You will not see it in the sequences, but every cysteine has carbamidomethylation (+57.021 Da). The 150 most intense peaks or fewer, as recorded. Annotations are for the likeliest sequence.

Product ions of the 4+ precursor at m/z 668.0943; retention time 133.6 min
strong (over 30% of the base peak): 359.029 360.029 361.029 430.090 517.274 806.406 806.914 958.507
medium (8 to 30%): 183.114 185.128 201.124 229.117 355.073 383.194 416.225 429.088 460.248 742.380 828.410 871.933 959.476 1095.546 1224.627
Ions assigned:
- LA internal, 185.13
- a2, 201.12
- b2, 229.12
- b4-H2O, 383.19
- y4, 416.23
- y5, 517.27
- y15²⁺, 742.38
- y17²⁺, 806.41
- y17²⁺ 13C, 806.91
- b9, 828.41
- y18²⁺, 871.93
- y10, 958.51
- y11, 1095.55
Sequence: EVTAEGVAAVMGAFLGAHGLAAETGPSR
Probability: 0.90
Elemental formula: C115H185N33O38S
Monoisotopic mass: 2668.3279 Da
Mass error: +7.6 ppm
Explained intensity: 55%
Cleavages seen: 9 of 27
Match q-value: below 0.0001
From protein: GSCFA domain-containing protein (Pden_2100, A1B3U8)
Residues: 320-347
Species: Paracoccus denitrificans
Observed mass: 2668.348 Da
Order taken from the database: E1-V2, T3-A9, G12-A13, F14-A17, G19-E23, G25-R28

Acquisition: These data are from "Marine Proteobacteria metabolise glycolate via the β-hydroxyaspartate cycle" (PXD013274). Taxon: Paracoccus denitrificans PD1222. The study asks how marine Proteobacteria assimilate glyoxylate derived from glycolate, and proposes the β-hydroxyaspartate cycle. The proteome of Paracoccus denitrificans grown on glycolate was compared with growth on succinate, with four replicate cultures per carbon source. Recorded for this sample: strain: PD1222; material: cells; time: mid-exponential phase; extract: SDS lysate, tryptic peptides (SP3). Proteolysis was carried out with trypsin. Instrument | Q Exactive.